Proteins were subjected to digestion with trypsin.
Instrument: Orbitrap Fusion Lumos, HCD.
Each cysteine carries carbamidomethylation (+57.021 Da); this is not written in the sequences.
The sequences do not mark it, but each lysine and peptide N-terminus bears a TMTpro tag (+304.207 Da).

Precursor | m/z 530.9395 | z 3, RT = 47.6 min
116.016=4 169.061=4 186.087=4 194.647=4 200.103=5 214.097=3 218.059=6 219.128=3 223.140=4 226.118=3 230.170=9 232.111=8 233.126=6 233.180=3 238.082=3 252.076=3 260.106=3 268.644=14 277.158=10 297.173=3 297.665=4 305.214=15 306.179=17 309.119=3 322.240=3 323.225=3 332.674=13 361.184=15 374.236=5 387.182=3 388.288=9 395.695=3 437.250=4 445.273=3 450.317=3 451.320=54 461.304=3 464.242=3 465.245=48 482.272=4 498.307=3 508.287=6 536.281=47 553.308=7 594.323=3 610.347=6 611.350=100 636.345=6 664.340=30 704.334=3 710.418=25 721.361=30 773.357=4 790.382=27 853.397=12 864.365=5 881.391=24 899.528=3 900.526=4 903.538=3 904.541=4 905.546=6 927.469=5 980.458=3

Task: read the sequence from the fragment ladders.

Precursor record: m/z 530.9395 | charge 3+ | neutral mass 1589.797 Da.

Start at 19.018 (water plus a proton) and follow the y series from the C-terminus:
y1 451.320: +432.302 = K(+304.21)
y2 611.350: +160.030 = C(+57.02)
y3 710.418: +99.068 = V
y5 927.469: +217.051 = a gap that could be C(+57.02) + G
MH+ minus the last y ion: 663.33 = a stretch of undetermined residues

b ions read from the N-terminal end; the starting point is a proton (1.007):
b1 465.245: +464.238 = C(+57.02) with the terminal +304.21
b2 536.281: +71.036 = A
b3 664.340: +128.059 = Q
b4 721.361: +57.021 = G
b5 881.391: +160.030 = C(+57.02)
b6 980.458: +99.067 = V
Step from the final b ion to the whole peptide (MH+ - H2O): 592.34 = a gap that could be C(+57.02) + K(+304.21)

Matched peptide: CAQGCVCK. Calculated mass: 1589.797 Da.

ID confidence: 99%
Fragment annotation: 186.087 [QG internal] | 200.103 [AQ internal] | 218.059 [GC internal] | 232.111 [CV-CO internal] | 260.106 [CV internal] | 297.665 [y2-NH3²⁺] | 305.214 [tag ion] | 306.179 [y2²⁺] | 437.250 [a1] | 451.320 [y1] | 464.242 [y5²⁺] | 465.245 [b1] | 508.287 [a2] | 536.281 [b2] | 594.323 [y2-NH3] | 611.350 [y2] | 636.345 [a3] | 664.340 [b3] | 704.334 [b4-NH3] | 710.418 [y3] | 721.361 [b4] | 853.397 [a5] | 864.365 [b5-NH3] | 881.391 [b5] | 927.469 [y5] | 980.458 [b6]